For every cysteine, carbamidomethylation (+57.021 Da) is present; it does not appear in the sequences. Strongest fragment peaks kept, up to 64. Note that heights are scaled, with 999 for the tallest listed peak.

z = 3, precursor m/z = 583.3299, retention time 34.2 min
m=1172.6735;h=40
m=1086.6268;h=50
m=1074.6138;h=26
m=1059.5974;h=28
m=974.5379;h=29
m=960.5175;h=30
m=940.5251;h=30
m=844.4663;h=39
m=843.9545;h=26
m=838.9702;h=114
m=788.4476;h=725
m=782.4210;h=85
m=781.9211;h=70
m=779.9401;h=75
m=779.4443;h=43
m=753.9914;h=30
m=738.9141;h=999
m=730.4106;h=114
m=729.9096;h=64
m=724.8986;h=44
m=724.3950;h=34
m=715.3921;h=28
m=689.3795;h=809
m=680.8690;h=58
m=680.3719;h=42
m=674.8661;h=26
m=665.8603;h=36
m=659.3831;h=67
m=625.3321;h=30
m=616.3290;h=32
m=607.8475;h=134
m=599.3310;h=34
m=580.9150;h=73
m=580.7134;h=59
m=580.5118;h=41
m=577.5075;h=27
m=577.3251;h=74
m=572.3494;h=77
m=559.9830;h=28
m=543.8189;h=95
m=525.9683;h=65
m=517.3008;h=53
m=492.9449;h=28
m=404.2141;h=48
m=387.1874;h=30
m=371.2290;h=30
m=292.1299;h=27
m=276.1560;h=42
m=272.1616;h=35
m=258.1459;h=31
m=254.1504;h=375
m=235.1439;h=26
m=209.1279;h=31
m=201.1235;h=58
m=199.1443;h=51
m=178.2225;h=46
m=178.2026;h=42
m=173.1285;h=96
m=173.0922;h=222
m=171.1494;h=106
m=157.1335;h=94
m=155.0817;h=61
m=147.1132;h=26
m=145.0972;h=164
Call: ATVVYQGERVKIQEK
Confidence in the match: 0.99
Mods: none
Share of listed intensity explained: 78%
Backbone bonds with an ion: 10 of 14
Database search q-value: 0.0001
Neutral mass: 1746.968 Da
Order taken from the database: G7-K11
What each peak is: 145.0972 is a2; 147.1132 is y1; 155.0817 is b2-H2O; 171.1494 is int VV-CO; 173.0922 is b2; 173.1285 is int TV-CO; 199.1443 is int VV; 201.1235 is int TV; 254.1504 is b3-H2O; 258.1459 is y2-H2O; 272.1616 is b3; 276.1560 is y2; 292.1299 is int YQ; 371.2290 is b4; 387.1874 is y3-NH3; 404.2141 is y3; 492.9449 is y12+++; 517.3008 is y4; 525.9683 is y13+++; 543.8189 is y9++; 577.3251 is prec-H2O+++; 599.3310 is y10-NH3++; 607.8475 is y10++; 680.3719 is y11-H2O++; 680.8690 is y11-NH3++; 689.3795 is y11++; 729.9096 is y12-H2O++; 738.9141 is y12++; 779.4443 is y13-H2O++; 779.9401 is y13-NH3++; 788.4476 is y13++; 838.9702 is y14++; 1086.6268 is y9

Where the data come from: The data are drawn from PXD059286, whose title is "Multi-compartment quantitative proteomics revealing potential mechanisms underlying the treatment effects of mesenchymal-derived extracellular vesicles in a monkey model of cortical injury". The origin of the sample is Macaca mulatta. Sample details: material: depleted plasma; health: cortical injury of primary motor cortex; time: 14 days after injury (before second infusion). The digesting enzyme was trypsin. Run on Orbitrap Fusion Lumos, fragmented with HCD.